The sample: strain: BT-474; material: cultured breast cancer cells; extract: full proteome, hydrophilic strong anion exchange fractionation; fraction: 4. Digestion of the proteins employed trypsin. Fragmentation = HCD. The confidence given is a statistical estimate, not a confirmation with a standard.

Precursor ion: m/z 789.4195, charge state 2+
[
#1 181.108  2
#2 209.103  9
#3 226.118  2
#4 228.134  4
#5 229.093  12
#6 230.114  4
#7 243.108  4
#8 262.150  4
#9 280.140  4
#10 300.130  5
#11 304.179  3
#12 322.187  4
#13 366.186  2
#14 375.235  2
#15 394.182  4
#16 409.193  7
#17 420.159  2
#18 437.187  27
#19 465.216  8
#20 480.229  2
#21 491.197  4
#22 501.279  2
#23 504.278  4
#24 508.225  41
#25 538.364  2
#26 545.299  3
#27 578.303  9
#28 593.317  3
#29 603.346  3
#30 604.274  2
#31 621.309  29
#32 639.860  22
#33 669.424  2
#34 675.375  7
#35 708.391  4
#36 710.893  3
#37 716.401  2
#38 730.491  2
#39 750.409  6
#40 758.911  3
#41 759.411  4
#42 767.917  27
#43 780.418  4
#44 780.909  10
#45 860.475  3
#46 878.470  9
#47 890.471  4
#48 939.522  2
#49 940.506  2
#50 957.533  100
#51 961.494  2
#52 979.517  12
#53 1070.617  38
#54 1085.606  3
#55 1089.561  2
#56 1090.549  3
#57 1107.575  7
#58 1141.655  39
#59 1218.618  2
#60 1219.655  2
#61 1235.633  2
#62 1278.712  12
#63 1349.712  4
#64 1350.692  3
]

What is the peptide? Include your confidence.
{"[Carbamyl]-NAAHALPTTLGALER": "99%"}

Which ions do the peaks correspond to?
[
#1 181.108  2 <internal AH-CO>
#2 209.103  9 <internal AH>
#3 226.118  2 <unknown>
#4 228.134  4 <unknown>
#5 229.093  12 <b2>
#6 230.114  4 <unknown>
#7 243.108  4 <unknown>
#8 262.150  4 <unknown>
#9 280.140  4 <internal AAH>
#10 300.130  5 <b3>
#11 304.179  3 <unknown>
#12 322.187  4 <internal HAL>
#13 366.186  2 <unknown>
#14 375.235  2 <unknown>
#15 394.182  4 <unknown>
#16 409.193  7 <a4>
#17 420.159  2 <b4-NH3>
#18 437.187  27 <b4>
#19 465.216  8 <unknown>
#20 480.229  2 <a5>
#21 491.197  4 <b5-NH3>
#22 501.279  2 <unknown>
#23 504.278  4 <unknown>
#24 508.225  41 <b5>
#25 538.364  2 <unknown>
#26 545.299  3 <y5>
#27 578.303  9 <unknown>
#28 593.317  3 <a6>
#29 603.346  3 <unknown>
#30 604.274  2 <unknown>
#31 621.309  29 <b6>
#32 639.860  22 <y12++>
#33 669.424  2 <unknown>
#34 675.375  7 <y13++>
#35 708.391  4 <unknown>
#36 710.893  3 <y14++>
#37 716.401  2 <unknown>
#38 730.491  2 <unknown>
#39 750.409  6 <unknown>
#40 758.911  3 <unknown>
#41 759.411  4 <unknown>
#42 767.917  27 <unknown>
#43 780.418  4 <prec-H2O++>
#44 780.909  10 <prec-NH3++>
#45 860.475  3 <y8>
#46 878.470  9 <unknown>
#47 890.471  4 <unknown>
#48 939.522  2 <y9-H2O>
#49 940.506  2 <y9-NH3>
#50 957.533  100 <y9>
#51 961.494  2 <unknown>
#52 979.517  12 <unknown>
#53 1070.617  38 <y10>
#54 1085.606  3 <unknown>
#55 1089.561  2 <unknown>
#56 1090.549  3 <unknown>
#57 1107.575  7 <unknown>
#58 1141.655  39 <y11>
#59 1218.618  2 <unknown>
#60 1219.655  2 <unknown>
#61 1235.633  2 <unknown>
#62 1278.712  12 <y12>
#63 1349.712  4 <unknown>
#64 1350.692  3 <unknown>
]

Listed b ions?
b2, b3, b4, b5 and b6.